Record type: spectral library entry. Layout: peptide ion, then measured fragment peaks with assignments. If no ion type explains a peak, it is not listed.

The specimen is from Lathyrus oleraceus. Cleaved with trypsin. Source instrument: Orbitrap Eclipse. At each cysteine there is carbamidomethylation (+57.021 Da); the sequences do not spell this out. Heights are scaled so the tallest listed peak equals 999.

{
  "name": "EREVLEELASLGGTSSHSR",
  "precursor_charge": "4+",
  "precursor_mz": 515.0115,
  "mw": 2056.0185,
  "ms2": [[173.129, 327, "internal-SL-CO"], [175.119, 60, "y1"], [201.124, 56, "internal-SL"], [241.082, 50, "internal-EE-H2O"], [259.093, 59, "internal-EE"], [262.151, 85, "y2"], [366.175, 78, "y7^2"], [385.681, 134, "y8-H2O^2"], [394.686, 443, "y8^2"], [399.210, 80, "y3"], [415.195, 65, "b3"], [443.220, 78, "b7^2"], [451.228, 230, "y9^2"], [485.745, 50, "y10-H2O^2"], [486.247, 169, "y4"], [494.744, 256, "y10^2"], [521.258, 91, "y11-H2O^2"], [530.263, 201, "y11^2"], [573.274, 241, "y5"], [599.350, 70, "a5"], [609.335, 57, "b5-H2O"], [627.347, 303, "b5"], [674.321, 111, "y6"], [728.391, 60, "a6"], [731.342, 234, "y7"], [738.380, 54, "b6-H2O"], [756.387, 387, "b6"], [770.354, 86, "y8-H2O"], [771.343, 62, "y8-NH3"], [788.363, 999, "y8"], [857.434, 122, "a7"], [867.417, 88, "b7-H2O"], [885.429, 927, "b7"], [901.445, 103, "y9"], [988.476, 95, "y10"], [998.509, 129, "b8"], [1138.568, 59, "b10-H2O"]]
}
Confidence: high, 98%

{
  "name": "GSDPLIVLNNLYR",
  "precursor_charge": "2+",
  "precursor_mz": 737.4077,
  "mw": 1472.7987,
  "ms2": [[136.075, 36, "imm. Y"], [175.118, 38, "y1"], [183.149, 139, "internal-PL-CO"], [211.144, 168, "internal-PL"], [324.227, 91, "internal-PLI"], [357.139, 60, "b4"], [442.229, 47, "a5"], [470.223, 139, "b5"], [565.315, 100, "y4"], [583.312, 66, "b6"], [607.862, 102, "y10^2"], [679.345, 176, "y5"], [682.374, 48, "b7"], [792.439, 446, "y6"], [891.505, 999, "y7"], [1004.591, 371, "y8"], [1117.675, 130, "y9"], [1214.713, 103, "y10"]]
}
Confidence: high, 99%